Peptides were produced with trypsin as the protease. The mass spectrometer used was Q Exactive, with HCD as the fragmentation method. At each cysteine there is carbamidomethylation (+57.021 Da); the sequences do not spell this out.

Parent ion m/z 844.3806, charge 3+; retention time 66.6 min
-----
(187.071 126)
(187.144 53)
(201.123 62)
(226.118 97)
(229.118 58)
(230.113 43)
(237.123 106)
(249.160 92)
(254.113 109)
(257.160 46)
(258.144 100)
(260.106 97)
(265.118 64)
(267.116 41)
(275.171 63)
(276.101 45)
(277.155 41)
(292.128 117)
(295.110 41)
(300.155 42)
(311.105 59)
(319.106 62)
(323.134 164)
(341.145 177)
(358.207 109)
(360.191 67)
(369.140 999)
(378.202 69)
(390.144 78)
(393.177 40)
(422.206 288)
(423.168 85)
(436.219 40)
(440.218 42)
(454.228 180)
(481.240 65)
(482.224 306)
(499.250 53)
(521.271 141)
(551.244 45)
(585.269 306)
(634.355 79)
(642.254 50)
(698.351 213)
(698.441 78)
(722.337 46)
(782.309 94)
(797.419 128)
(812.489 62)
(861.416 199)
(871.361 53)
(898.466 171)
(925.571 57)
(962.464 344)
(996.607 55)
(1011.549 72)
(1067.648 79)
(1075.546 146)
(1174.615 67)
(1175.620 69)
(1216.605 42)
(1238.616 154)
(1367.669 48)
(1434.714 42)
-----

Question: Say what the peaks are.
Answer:
275.17 → y2 +QK
422.21 → y3 +M(+15.99)
585.27 → y4 +Y
698.35 → y5 +L
861.42 → y6 +Y
962.46 → y7 +T
1075.55 → y8 +I
1238.62 → y9 +Y
254.11 → b3 +(-17.03)-QAA
369.14 → b4 +D
482.22 → b5 +L
642.25 → b6 +C
871.36 → b9 +TGA
257.16 → y2-18
258.14 → y2-17
358.21 → y3-64
521.27 → y4-64
634.36 → y5-64
797.42 → y6-64
898.47 → y7-64
1011.55 → y8-64
1174.62 → y9-64
782.31 → b8-18
226.12 → a3
341.15 → a4
454.23 → a5
187.07 → int. AD
201.12 → int. DL-28
229.12 → int. DL
230.11 → int. TGA
237.12 → int. TY-28
249.16 → int. YI-28
260.11 → int. MQ
265.12 → int. TY
267.12 → int. YM-28
276.10 → int. M(+15.99)Q
277.16 → int. YI
292.13 → int. QY
295.11 → int. YM
300.16 → int. ADL
311.11 → int. YM(+15.99)
319.11 → int. CTG
360.19 → int. YIT-18
378.20 → int. YIT
390.14 → int. CTGA
393.18 → int. TGAY
423.17 → int. YMQ
440.22 → int. YLY
1175.62 → y9-64 13C

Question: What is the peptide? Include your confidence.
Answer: (-17.03)-QAADLCTGAYMQYITYLYM(+15.99)QK
Probability: 99%

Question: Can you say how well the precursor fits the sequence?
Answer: The deviation from the calculated m/z of 844.3812 is -0.7 ppm.

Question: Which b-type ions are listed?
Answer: b3, b4, b5, b6 and b9.